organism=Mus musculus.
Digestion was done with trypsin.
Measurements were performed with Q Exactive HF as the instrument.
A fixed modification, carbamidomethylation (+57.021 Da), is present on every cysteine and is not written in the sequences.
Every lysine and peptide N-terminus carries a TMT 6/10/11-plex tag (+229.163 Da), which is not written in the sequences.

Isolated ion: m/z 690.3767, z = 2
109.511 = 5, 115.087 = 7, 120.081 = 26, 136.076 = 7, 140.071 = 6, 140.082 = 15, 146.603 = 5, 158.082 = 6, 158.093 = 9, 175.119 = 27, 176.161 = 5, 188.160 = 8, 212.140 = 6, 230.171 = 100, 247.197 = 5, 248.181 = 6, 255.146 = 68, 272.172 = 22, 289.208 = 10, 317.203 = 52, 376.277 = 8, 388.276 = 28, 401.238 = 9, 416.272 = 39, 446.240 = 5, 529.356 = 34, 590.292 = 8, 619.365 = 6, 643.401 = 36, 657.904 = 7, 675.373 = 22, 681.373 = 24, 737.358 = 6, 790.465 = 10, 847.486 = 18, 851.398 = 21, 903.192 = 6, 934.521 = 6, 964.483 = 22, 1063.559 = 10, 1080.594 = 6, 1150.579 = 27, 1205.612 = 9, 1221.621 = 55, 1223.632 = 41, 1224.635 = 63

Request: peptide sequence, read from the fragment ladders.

For the precursor at m/z 690.3767 in charge state 2+, the neutral mass is 1378.739 Da.

The y-ion series, read from the C-terminus, with a start of 19.018 (water plus a proton):
y1 175.119: +156.101 = R
y2 272.172: +97.053 = P
y4 446.240: +174.068 = a mass that would fit S + S
y6 590.292: +144.052 = a gap (could be G + S, in either order)
y7 737.358: +147.066 = F
y8 851.398: +114.040 = N
y9 964.483: +113.085 = L/I
y10 1063.559: +99.076 = V
Going from the last y ion to the whole peptide (MH+): 316.19 = S with the terminal +229.16

The b ions, taken from the N-terminus, build up from a proton (1.007):
b1 317.203: +316.196 = S with the terminal +229.16
b2 416.272: +99.069 = V
b3 529.356: +113.084 = L/I
b4 643.401: +114.045 = N
b5 790.465: +147.064 = F
b6 847.486: +57.021 = G
b7 934.521: +87.035 = S

That gives SVLNFGS[174.068]PR; these steps do not settle the rest. Read L as L or I.

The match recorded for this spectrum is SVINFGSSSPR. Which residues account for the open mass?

Gap 174.068 -> SS (174.064)
Total: 1378.741 Da calculated, 1378.739 Da from the precursor.

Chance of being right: 99%
Fragment annotation: 175.119 y_1, 272.172 y_2, 446.240 y_4, 590.292 y_6, 737.358 y_7, 851.398 y_8, 964.483 y_9, 1063.559 y_10, 317.203 b_1, 416.272 b_2, 529.356 b_3, 643.401 b_4, 790.465 b_5, 847.486 b_6, 934.521 b_7, 158.093 y_1-NH3, 255.146 y_2-NH3, 289.208 a_1, 388.276 a_2, 681.373 parent-H2O^2+, 120.081 imm(F), 230.171 whole tag